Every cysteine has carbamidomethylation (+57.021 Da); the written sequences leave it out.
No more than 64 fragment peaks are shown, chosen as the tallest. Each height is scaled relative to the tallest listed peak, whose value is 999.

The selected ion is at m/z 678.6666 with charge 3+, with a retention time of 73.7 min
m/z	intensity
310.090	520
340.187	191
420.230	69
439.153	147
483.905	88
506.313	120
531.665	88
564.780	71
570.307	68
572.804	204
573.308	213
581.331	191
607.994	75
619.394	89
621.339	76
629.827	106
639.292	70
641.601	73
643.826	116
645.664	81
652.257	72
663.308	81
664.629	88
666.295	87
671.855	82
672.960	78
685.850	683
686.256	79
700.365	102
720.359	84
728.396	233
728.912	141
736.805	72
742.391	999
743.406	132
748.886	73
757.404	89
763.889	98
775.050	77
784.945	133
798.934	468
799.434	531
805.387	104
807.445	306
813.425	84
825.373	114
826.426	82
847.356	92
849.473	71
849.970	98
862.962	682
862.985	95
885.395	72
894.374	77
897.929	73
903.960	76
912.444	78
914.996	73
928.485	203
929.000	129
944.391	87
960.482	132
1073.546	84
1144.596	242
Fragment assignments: 310.090 [y2], 506.313 [b5], 619.394 [b6], 1144.596 [b11], 572.804 [b11^2+], 685.850 [b13^2+], 742.391 [b14^2+], 798.934 [b15^2+], 862.962 [b16^2+], 928.485 [b17^2+], 340.187 [int PEI], 581.331 [int PEIIQ], 573.308 [b11^2+ 13C], 799.434 [b15^2+ 13C]
Candidates, best first:
1. VVGIHIMDHAAPEIIQMC - high
Calculated mass: 2032.9897 Da
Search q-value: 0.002
Measured neutral mass: 2032.978 Da

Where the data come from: Derived from Adineta vaga. Sample conditions: material: whole animal soluble protein extract. Digestion of the proteins employed trypsin. Instrument = timsTOF Pro.